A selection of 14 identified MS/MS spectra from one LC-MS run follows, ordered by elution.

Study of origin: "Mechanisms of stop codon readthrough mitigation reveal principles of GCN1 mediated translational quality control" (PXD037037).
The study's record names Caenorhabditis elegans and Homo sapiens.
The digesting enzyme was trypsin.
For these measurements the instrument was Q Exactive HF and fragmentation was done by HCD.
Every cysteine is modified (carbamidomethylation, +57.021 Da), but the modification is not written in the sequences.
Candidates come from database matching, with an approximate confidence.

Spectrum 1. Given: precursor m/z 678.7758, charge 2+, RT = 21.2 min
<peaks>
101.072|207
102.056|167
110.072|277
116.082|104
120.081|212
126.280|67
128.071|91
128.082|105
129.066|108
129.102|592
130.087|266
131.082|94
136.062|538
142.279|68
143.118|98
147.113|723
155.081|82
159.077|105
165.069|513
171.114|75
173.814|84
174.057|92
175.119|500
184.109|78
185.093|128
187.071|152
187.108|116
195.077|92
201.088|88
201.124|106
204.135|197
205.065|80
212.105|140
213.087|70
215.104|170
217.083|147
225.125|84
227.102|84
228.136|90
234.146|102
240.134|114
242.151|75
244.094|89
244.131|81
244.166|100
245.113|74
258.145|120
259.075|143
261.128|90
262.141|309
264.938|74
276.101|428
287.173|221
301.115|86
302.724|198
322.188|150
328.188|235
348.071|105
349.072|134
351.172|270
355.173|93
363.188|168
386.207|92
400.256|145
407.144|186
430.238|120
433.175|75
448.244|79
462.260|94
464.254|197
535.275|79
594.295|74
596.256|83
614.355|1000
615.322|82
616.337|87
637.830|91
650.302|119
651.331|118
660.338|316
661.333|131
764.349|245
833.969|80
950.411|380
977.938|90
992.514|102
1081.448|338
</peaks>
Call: M(ox)QMGEGGDSSVDK, very strong, 99%
Species: Caenorhabditis elegans; Order not fixed by the main ion series: M1-Q2, G4-E5, S10-V11
Interpreted peaks:
147.113,y1
262.141,y2
448.244,y4
535.275,y5
650.302,y6
764.349,y8
950.411,y10
1081.448,y11
276.101,b2
407.144,b3
129.102,y1-H2O
130.087,y1-NH3
244.131,y2-H2O
245.113,y2-NH3
430.238,y4-H2O
596.256,y12-H2O^2
212.105,b2-CH4SO
259.075,b2-NH3
244.094,internal GEG
301.115,internal GEGG
101.072,imm. Q
102.056,imm. E

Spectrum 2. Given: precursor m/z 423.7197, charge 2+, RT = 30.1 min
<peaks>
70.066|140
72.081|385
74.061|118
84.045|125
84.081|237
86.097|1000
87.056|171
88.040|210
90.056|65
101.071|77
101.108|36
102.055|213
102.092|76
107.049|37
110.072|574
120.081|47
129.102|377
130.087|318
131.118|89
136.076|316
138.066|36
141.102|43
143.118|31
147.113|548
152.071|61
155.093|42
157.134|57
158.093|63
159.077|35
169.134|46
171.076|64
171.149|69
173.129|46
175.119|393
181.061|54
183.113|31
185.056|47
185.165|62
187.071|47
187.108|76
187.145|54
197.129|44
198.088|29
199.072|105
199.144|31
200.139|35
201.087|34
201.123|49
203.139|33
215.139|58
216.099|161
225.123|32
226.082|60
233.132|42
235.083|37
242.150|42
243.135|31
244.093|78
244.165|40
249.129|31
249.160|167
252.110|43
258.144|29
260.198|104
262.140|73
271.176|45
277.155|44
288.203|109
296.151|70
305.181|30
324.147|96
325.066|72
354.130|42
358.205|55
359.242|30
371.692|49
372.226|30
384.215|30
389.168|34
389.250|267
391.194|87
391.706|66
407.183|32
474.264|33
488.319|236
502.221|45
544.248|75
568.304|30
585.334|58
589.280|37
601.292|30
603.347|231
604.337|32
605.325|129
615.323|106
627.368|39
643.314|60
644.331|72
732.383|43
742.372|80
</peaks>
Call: NEDVTLR, very strong, 99%
Order not fixed by the main ion series: none
Interpreted peaks:
175.119,y1
288.203,y2
389.250,y3
488.319,y4
603.347,y5
732.383,y6
244.093,b2
158.093,y1-NH3
271.176,y2-NH3
372.226,y3-NH3
585.334,y5-H2O
226.082,b2-H2O
87.056,a1
216.099,a2
72.081,imm. V
74.061,imm. T
84.045,imm. E-H2O
86.097,imm. L/I
88.040,imm. D
102.055,imm. E

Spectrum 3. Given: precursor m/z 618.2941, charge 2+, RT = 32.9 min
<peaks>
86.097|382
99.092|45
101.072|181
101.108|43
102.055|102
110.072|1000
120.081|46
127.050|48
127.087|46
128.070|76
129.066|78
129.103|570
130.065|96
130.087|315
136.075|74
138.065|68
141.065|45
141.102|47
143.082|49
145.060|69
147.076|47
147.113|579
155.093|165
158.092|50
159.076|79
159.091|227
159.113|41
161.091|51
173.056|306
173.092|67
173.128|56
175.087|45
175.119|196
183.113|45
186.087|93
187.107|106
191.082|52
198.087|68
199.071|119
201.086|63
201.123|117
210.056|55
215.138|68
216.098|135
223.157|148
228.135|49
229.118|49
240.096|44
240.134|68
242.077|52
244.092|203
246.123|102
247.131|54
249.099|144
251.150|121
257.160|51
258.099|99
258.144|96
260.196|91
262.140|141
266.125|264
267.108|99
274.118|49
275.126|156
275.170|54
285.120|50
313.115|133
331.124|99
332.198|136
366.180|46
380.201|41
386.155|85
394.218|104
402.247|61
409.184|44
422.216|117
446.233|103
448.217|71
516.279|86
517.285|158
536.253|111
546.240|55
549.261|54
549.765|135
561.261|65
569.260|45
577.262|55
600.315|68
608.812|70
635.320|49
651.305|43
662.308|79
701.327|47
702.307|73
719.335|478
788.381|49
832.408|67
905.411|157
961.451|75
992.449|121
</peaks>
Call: HHEAAIEWDK, very strong, 99%
Order not fixed by the main ion series: none
Interpreted peaks:
147.113,y1
262.140,y2
448.217,y3
577.262,y4
832.408,y7
961.451,y8
549.765,y9^2
275.126,b2
546.240,b5
788.381,b7
129.103,y1-H2O
130.087,y1-NH3
386.155,b3-H2O
247.131,a2
409.184,internal HEAA
86.097,imm. L/I
101.108,imm. K
102.055,imm. E
110.072,imm. H
159.091,imm. W

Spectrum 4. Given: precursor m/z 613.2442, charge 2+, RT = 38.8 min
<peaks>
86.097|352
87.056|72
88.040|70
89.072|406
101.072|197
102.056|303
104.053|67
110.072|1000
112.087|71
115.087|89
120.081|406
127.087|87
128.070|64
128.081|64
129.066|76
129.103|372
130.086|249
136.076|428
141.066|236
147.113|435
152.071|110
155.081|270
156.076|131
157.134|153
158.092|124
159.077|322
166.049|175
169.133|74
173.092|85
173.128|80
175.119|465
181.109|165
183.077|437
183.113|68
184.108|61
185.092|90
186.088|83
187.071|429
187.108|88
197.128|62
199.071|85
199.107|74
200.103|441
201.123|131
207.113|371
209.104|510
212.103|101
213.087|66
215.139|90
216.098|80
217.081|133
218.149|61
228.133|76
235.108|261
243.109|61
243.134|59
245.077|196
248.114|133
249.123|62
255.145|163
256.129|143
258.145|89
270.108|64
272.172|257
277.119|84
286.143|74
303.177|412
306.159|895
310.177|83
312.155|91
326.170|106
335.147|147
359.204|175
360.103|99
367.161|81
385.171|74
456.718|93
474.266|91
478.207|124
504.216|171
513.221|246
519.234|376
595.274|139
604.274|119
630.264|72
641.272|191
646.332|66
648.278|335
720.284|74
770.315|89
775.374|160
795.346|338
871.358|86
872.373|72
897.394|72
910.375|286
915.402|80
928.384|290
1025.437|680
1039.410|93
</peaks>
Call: ADEDFECSPR, very strong, 99%
Species: Caenorhabditis elegans; Order not fixed by the main ion series: A1-D2
Interpreted peaks:
175.119,y1
272.172,y2
359.204,y3
519.234,y4
648.278,y5
795.346,y6
910.375,y7
1039.410,y8
187.071,b2
158.092,y1-NH3
255.145,y2-NH3
630.264,y5-H2O
159.077,a2
360.103,internal DED
88.040,imm. D
102.056,imm. E
112.087,imm. R-NH3
120.081,imm. F

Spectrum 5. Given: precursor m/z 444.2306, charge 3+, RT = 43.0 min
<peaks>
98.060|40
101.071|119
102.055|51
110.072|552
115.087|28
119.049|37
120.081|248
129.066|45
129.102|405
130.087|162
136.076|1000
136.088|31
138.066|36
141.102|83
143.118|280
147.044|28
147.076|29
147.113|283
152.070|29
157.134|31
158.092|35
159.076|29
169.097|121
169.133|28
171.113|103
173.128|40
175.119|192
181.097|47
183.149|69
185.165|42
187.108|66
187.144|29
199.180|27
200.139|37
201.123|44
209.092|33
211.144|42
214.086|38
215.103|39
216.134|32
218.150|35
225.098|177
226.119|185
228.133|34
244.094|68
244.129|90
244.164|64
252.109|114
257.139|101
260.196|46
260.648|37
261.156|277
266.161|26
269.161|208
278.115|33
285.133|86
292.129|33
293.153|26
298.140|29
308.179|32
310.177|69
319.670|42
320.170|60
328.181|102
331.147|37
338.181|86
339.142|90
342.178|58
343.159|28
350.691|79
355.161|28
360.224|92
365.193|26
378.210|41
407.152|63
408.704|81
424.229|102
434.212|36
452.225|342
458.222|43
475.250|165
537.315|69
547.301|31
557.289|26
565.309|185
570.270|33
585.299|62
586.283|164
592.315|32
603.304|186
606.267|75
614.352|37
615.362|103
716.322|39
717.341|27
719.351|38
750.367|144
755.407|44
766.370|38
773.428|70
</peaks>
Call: LSHNIYQDVNK, very strong, 99%
Species: Caenorhabditis elegans; Order not fixed by the main ion series: L1-S2
Interpreted peaks:
147.113,y1
261.156,y2
360.224,y3
475.250,y4
603.304,y5
766.370,y6
201.123,b2
338.181,b3
452.225,b4
565.309,b5
129.102,y1-H2O
130.087,y1-NH3
244.129,y2-NH3
458.222,y4-NH3
585.299,y5-H2O
586.283,y5-NH3
293.153,y5-H2O^2
320.170,b3-H2O
434.212,b4-H2O
547.301,b5-H2O
173.128,a2
424.229,a4
537.315,a5
187.108,internal DV-CO
200.139,internal NI-CO
215.103,internal DV
225.098,internal SH
228.133,internal NI
244.094,internal QD
252.109,internal HN
292.129,internal YQ
339.142,internal SHN
343.159,internal QDV
365.193,internal HNI
101.071,imm. Q
110.072,imm. H
136.076,imm. Y

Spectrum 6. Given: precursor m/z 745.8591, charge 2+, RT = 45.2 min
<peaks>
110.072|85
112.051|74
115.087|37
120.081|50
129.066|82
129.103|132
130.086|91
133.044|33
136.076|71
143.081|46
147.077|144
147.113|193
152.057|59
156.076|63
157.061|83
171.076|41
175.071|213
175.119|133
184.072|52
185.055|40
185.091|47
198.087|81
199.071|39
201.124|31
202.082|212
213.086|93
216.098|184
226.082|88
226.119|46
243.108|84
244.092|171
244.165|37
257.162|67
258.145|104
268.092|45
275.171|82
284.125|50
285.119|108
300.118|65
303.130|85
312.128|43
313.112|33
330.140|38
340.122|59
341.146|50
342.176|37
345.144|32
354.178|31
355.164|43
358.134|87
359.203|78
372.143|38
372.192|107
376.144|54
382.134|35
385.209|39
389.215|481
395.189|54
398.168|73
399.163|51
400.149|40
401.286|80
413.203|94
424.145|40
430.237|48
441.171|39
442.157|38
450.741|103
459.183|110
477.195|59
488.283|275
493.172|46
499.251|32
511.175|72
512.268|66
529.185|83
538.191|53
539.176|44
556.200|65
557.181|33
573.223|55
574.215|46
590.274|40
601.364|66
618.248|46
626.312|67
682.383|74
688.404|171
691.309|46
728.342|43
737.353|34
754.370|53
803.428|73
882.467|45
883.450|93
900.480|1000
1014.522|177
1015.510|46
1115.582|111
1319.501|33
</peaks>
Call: SSSNTNPDSLVNQK, very strong, 99%
Species: Caenorhabditis elegans; Order not fixed by the main ion series: S3-N4
Interpreted peaks:
147.113,y1
275.171,y2
389.215,y3
488.283,y4
601.364,y5
688.404,y6
803.428,y7
900.480,y8
450.741,y8^2
1014.522,y9
1115.582,y10
175.071,b2
376.144,b4
477.195,b5
129.103,y1-H2O
130.086,y1-NH3
257.162,y2-H2O
258.145,y2-NH3
372.192,y3-NH3
882.467,y8-H2O
883.450,y8-NH3
499.251,y9-NH3^2
157.061,b2-H2O
244.092,b3-H2O
358.134,b4-H2O
459.183,b5-H2O
573.223,b6-H2O
574.215,b6-NH3
147.077,a2
737.353,precursor-NH3^2
184.072,internal SN-H2O
185.091,internal PD-CO
198.087,internal NT-H2O
201.124,internal SL
202.082,internal SN
213.086,internal PD
216.098,internal NT
243.108,internal NQ
285.119,internal SNT-H2O
300.118,internal PDS
303.130,internal SNT
312.128,internal NTN-H2O
330.140,internal NTN
342.176,internal VNQ
413.203,internal PDSL
512.268,internal PDSLV
626.312,internal PDSLVN

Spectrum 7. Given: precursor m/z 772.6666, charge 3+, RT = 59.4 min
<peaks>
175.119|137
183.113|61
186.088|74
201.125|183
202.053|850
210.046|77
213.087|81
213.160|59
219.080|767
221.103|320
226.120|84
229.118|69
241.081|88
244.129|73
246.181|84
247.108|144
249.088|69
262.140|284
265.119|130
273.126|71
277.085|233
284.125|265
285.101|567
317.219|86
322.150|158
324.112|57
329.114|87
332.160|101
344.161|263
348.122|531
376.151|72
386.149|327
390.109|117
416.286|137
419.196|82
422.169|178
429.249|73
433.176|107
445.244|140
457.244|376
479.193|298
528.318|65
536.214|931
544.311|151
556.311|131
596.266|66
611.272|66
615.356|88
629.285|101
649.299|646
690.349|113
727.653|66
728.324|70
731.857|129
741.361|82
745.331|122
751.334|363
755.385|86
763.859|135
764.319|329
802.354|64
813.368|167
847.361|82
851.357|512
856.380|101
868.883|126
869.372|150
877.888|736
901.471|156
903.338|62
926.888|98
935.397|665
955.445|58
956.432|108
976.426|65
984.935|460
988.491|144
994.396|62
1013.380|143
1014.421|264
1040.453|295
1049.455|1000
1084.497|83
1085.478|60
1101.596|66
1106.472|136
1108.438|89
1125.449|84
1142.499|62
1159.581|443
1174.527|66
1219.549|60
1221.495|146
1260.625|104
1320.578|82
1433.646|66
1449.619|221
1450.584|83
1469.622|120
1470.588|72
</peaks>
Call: AM(ox)EVDERPTEQYSDIGGCDK, very strong, 99%
Species: Caenorhabditis elegans; Order not fixed by the main ion series: A1-M2, P8-Q11, D19-K20
Interpreted peaks:
262.140,y2
422.169,y3
479.193,y4
536.214,y5
649.299,y6
764.319,y7
851.357,y8
1014.421,y9
1469.622,y13
813.368,y14^2
877.888,y15^2
935.397,y16^2
984.935,y17^2
1049.455,y18^2
219.080,b2
348.122,b3
847.361,b7
244.129,y2-H2O
1125.449,y10-NH3
868.883,y15-H2O^2
869.372,y15-NH3^2
926.888,y16-NH3^2
976.426,y17-NH3^2
1040.453,y18-H2O^2
284.125,b3-CH4SO
751.334,precursor-CH4SO^3
201.125,internal EV-CO
229.118,internal EV
249.088,internal M(ox)E-CO
277.085,internal M(ox)E
376.151,internal M(ox)EV
390.109,internal GGCD
Further peaks fit a co-eluting peptide: M(ox)HTPDDTTVDGIVK [z=2] - y2 246.181, b2 285.101, b3 386.149, y4 416.286, y11 1159.581, y12 1260.625

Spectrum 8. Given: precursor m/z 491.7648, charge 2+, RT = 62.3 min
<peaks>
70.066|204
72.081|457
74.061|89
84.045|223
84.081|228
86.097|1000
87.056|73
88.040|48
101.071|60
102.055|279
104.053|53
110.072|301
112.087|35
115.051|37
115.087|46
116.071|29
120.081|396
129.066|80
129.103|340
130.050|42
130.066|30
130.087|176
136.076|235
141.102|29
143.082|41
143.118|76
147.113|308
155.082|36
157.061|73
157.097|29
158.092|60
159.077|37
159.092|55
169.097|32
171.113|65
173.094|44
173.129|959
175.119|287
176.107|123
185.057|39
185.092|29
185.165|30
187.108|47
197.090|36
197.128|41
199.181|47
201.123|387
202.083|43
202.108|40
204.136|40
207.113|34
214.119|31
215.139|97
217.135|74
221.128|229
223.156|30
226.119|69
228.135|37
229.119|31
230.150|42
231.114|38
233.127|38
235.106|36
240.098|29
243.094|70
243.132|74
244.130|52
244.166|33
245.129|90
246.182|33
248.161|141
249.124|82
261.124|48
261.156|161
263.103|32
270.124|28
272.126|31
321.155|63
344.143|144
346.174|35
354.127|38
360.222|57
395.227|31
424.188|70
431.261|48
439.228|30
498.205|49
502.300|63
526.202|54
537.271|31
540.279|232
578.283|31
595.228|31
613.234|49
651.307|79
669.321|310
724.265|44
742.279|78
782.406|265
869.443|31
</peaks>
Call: SLIETTYR, very strong, 99%
Species: Caenorhabditis elegans; Order not fixed by the main ion series: S1-L2, T6-Y7
Interpreted peaks:
175.119,y1
439.228,y3
540.279,y4
669.321,y5
782.406,y6
201.123,b2
158.092,y1-NH3
321.155,y2-NH3
651.307,y5-H2O
173.129,a2
74.061,imm. T
84.045,imm. E-H2O
86.097,imm. L/I
102.055,imm. E
112.087,imm. R-NH3
136.076,imm. Y

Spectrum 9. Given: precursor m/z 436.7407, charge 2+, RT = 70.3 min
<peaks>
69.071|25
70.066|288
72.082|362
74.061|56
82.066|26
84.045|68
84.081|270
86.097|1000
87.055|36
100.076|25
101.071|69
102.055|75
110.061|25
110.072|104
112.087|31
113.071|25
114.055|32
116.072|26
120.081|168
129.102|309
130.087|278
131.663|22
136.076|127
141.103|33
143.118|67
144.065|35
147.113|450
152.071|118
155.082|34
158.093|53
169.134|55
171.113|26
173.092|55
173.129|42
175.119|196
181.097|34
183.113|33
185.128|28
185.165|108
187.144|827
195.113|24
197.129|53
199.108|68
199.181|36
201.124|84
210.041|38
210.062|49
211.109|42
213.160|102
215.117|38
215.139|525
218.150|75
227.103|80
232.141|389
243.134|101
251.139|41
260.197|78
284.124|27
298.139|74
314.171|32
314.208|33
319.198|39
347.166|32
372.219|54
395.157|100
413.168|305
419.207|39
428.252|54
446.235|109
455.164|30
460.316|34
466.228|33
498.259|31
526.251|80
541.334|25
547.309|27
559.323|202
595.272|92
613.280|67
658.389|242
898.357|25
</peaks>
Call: TIDPADLK, strong, 85%
Species: Caenorhabditis elegans; Order not fixed by the main ion series: T1-I2, D3-A5
Interpreted peaks:
147.113,y1
260.197,y2
215.139,b2
498.259,b5
613.280,b6
129.102,y1-H2O
130.087,y1-NH3
428.252,y4-H2O
197.129,b2-H2O
595.272,b6-H2O
74.061,a1
187.144,a2
284.124,internal DPA
70.066,imm. P
84.081,imm. K-NH3
86.097,imm. L/I

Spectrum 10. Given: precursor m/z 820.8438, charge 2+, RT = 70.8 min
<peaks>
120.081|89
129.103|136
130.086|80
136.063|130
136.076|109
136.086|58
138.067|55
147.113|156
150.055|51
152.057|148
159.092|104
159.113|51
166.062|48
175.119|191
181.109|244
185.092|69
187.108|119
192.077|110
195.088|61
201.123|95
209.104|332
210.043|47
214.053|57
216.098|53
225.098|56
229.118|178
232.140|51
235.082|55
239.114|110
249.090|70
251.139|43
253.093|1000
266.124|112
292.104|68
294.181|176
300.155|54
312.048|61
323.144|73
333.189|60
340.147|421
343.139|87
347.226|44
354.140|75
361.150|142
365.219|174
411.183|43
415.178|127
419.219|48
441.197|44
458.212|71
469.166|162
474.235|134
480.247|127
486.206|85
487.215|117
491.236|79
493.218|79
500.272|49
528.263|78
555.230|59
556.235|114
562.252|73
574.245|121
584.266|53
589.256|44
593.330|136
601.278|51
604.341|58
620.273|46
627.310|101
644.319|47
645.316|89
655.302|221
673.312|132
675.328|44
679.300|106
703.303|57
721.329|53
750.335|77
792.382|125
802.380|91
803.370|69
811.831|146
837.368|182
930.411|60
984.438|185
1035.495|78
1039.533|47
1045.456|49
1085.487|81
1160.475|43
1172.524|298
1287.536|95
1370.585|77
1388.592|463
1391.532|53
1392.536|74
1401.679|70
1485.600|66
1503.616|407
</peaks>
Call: HDTDSTFSAWCTGR, very strong, 99%
Species: Caenorhabditis elegans; Order not fixed by the main ion series: none
Interpreted peaks:
175.119,y1
232.140,y2
333.189,y3
493.218,y4
679.300,y5
750.335,y6
837.368,y7
984.438,y8
1085.487,y9
1172.524,y10
1287.536,y11
1388.592,y12
1503.616,y13
253.093,b2
354.140,b3
469.166,b4
1370.585,y12-H2O
1485.600,y13-H2O
235.082,b2-H2O
1391.532,b12-H2O
225.098,a2
811.831,precursor-H2O^2
120.081,imm. F
159.092,imm. W
1392.536,b12-H2O isotope

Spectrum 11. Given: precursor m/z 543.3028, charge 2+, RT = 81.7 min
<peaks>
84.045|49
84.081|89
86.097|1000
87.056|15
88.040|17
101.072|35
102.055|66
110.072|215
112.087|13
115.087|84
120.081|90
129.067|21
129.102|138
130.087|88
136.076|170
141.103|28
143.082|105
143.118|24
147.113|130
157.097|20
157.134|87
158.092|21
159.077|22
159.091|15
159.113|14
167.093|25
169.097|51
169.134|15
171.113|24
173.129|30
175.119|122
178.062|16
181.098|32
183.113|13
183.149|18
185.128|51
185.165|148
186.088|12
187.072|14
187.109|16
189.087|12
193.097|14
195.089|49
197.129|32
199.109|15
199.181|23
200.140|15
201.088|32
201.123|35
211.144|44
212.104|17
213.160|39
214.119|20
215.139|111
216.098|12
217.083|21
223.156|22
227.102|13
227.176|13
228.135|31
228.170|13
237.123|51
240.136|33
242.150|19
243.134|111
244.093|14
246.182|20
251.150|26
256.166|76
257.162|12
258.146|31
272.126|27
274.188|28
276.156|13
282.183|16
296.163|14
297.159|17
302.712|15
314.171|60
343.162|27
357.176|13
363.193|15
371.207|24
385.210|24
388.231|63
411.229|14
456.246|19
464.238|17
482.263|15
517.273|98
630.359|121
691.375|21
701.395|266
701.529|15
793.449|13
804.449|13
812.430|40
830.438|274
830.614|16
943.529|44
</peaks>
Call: AAIEALENVR, very strong, 99%
Species: Caenorhabditis elegans; Order not fixed by the main ion series: none
Interpreted peaks:
175.119,y1
274.188,y2
388.231,y3
517.273,y4
630.359,y5
701.395,y6
830.438,y7
943.529,y8
143.082,b2
256.166,b3
385.210,b4
456.246,b5
158.092,y1-NH3
257.162,y2-NH3
371.207,y3-NH3
115.087,a2
228.170,a3
157.134,internal AI-CO
185.128,internal AI
201.088,internal EA
214.119,internal NV
215.139,internal IE-CO
216.098,internal EN-CO
243.134,internal IE
244.093,internal EN
296.163,internal AIE-H2O
314.171,internal AIE
343.162,internal ENV
357.176,internal LEN
84.045,imm. E-H2O
86.097,imm. L/I
87.056,imm. N
102.055,imm. E
112.087,imm. R-NH3

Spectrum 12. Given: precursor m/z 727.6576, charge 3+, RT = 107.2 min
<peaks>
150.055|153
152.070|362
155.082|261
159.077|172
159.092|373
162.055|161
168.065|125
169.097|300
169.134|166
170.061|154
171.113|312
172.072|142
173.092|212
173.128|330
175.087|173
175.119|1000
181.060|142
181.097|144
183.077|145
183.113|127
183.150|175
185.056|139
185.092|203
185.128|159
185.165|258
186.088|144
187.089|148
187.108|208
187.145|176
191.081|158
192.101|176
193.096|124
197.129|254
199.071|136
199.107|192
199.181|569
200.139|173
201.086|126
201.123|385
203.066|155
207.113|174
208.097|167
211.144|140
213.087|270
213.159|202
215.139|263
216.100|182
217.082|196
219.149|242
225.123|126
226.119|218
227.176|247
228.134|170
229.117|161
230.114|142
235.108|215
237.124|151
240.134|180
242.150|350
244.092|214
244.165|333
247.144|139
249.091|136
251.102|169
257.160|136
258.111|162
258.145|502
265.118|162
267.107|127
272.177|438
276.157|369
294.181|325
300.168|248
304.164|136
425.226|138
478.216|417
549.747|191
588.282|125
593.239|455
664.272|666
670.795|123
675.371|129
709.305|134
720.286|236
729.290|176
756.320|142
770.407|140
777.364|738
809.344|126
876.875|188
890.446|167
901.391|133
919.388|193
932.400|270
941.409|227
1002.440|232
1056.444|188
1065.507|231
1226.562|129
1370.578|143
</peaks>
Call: LWETSGHWQHYSEDMFK, strong, 90%
Species: Caenorhabditis elegans; Order not fixed by the main ion series: L1-W2, T4-H7, W8-Q9, S12-D14, F16-K17
Interpreted peaks:
294.181,y2
425.226,y3
756.320,y6
919.388,y7
1056.444,y8
1370.578,y10
876.875,y14^2
941.409,y15^2
300.168,b2
901.391,y7-H2O
932.400,y15-H2O^2
272.177,a2
159.092,imm. W

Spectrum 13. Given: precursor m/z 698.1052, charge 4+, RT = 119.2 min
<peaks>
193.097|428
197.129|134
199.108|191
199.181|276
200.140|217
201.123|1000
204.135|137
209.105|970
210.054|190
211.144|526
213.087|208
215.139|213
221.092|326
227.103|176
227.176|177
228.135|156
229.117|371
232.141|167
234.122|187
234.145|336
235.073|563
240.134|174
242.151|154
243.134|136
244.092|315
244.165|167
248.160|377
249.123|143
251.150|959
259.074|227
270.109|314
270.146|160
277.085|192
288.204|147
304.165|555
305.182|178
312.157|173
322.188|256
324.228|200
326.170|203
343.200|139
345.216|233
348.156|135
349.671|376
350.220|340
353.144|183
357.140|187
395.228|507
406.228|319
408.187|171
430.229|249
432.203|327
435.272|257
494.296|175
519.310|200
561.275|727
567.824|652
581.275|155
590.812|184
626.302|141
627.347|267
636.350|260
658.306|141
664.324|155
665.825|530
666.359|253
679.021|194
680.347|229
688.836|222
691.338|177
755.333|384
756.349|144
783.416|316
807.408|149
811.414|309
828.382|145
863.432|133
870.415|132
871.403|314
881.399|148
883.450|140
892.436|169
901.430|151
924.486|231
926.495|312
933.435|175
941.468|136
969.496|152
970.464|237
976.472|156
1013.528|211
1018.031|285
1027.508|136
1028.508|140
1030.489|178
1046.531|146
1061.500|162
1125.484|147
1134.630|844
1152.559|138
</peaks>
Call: IHVEM(ox)EPGDTVFFHPILIHGSGANR, very strong, 99%
Species: Caenorhabditis elegans; Order not fixed by the main ion series: I1-H2, G8-T10, P15-I16, G20-R25
Interpreted peaks:
561.275,y6
349.671,y7^2
811.414,y8
924.486,y9
1134.630,y11
567.824,y11^2
636.350,y12^2
783.416,y14^2
969.496,y18^2
1018.031,y19^2
679.021,y19^3
251.150,b2
350.220,b3
240.134,b4^2
626.302,b5
755.333,b6
1125.484,b10
828.382,b14^2
933.435,b16^2
1046.531,b18^2
627.347,y12-H2O^2
691.338,b6-CH4SO
270.109,internal PGD
324.228,internal PIL
432.203,internal FFH

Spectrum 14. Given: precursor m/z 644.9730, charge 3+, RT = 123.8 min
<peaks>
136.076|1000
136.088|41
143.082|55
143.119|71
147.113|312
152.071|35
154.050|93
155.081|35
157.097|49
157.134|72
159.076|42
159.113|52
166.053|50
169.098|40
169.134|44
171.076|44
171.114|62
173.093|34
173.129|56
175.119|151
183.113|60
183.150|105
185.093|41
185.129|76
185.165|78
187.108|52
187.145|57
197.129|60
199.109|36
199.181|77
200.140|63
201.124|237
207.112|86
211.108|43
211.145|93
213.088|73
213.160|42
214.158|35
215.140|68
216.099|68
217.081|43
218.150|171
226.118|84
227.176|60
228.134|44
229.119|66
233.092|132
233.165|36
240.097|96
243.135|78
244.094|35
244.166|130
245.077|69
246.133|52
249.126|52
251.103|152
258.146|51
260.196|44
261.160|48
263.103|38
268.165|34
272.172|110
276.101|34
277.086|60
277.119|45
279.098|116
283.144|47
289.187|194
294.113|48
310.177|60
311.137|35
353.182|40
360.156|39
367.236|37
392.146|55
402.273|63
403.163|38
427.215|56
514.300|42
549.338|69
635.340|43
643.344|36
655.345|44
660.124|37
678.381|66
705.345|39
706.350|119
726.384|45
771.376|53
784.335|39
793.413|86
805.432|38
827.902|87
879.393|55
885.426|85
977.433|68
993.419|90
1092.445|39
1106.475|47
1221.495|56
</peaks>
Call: YDLDRSENFDEFLAAK, very strong, 99%
Species: Caenorhabditis elegans; Order not fixed by the main ion series: D4-E7
Interpreted peaks:
147.113,y1
218.150,y2
289.187,y3
402.273,y4
549.338,y5
678.381,y6
793.413,y7
771.376,y13^2
827.902,y14^2
885.426,y15^2
279.098,b2
879.393,b7
993.419,b8
200.140,y2-H2O
201.124,y2-NH3
705.345,y12-NH3^2
251.103,a2
392.146,internal FDE
136.076,imm. Y